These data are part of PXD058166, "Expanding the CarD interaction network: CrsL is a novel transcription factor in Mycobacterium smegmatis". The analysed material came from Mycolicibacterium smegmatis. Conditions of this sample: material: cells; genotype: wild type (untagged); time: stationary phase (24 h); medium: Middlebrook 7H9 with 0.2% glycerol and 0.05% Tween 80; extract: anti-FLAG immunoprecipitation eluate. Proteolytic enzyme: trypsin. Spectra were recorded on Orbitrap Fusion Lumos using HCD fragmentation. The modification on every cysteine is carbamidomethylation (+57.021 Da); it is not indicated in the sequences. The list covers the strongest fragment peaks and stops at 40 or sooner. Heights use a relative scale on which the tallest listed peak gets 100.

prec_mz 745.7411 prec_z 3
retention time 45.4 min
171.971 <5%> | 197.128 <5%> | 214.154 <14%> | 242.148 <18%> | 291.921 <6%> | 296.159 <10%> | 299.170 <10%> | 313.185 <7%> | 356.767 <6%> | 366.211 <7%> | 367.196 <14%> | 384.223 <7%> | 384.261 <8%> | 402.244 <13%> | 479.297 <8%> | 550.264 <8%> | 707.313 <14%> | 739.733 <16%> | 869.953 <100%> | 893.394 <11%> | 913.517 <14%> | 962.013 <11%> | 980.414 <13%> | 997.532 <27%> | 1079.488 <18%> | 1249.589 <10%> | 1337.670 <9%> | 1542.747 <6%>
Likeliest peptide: QLAAIPATREPQTIDLDGLGR - 90%
Molecular formula: C96H163N29O32; Neutral mass: 2234.201 Da
Assignments:
ion	m/z
a2	214.154
b2	242.148
b3-17	296.159
b3	313.185
b4-18	366.211
b4-17	367.196
b4	384.223
y4	402.244
b5-18	479.297
p-18(3+)	739.733
y16(2+)	869.953
y18(2+)	962.013
y19(2+)	997.532
Probable second peptide in the scan: LQGIVSWGSGCAQK (2+), giving b3 299.170, y7 707.313, y8 893.394, y9 980.414, y10 1079.488, y12 1249.589